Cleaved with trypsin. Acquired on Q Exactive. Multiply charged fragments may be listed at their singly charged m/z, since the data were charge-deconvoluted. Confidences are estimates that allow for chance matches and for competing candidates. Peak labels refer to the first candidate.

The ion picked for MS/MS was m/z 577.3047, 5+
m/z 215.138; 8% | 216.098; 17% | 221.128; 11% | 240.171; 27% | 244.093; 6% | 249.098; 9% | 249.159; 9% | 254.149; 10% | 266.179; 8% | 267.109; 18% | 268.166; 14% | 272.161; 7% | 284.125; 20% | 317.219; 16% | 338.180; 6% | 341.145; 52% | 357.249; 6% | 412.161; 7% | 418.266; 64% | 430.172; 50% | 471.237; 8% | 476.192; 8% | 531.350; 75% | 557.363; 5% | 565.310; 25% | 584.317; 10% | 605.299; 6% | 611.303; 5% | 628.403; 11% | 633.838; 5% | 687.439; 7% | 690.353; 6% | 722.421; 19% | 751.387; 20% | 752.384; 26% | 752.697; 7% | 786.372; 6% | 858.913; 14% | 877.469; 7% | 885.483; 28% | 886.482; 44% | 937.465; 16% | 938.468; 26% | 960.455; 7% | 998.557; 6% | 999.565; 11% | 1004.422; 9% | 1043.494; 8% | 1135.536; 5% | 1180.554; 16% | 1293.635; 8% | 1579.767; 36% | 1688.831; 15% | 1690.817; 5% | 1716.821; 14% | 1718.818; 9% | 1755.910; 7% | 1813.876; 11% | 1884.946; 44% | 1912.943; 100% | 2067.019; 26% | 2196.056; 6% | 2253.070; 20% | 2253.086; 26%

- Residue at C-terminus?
  Lysine [K].

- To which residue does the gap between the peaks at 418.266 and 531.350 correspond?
  The match is leucine or isoleucine (L/I): gap 113.084, residue mass 113.084.

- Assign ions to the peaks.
  317.219 = y3; 418.266 = y4; 531.350 = y5; 266.179 = y5^2; 687.439 = y7; 471.237 = b4; 584.317 = b5; 786.372 = b7; 1043.494 = b9; 1180.554 = b10; 1293.635 = b11; 1579.767 = b14; 1716.821 = b15; 858.913 = b15^2; 1813.876 = b16; 605.299 = b16^3; 1912.943 = b17; 2067.019 = b19; 2196.056 = b20; 2253.086 = b21; 1688.831 = a15; 1884.946 = a17; 215.138 = IT internal; 216.098 = TN internal; 244.093 = GEG internal; 254.149 = VPG internal; 272.161 = ITG internal; 284.125 = PGE internal; 338.180 = HIS internal; 341.145 = PGEG internal

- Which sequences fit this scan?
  {"GIYHISDWAHITNAHPVPGEGVITGLK": "99%"}

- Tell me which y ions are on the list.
  y3, y4, y5 and y7.

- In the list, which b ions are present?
  b4, b5, b7, b9, b10, b11, b14, b15, b16, b17, b19, b20 and b21.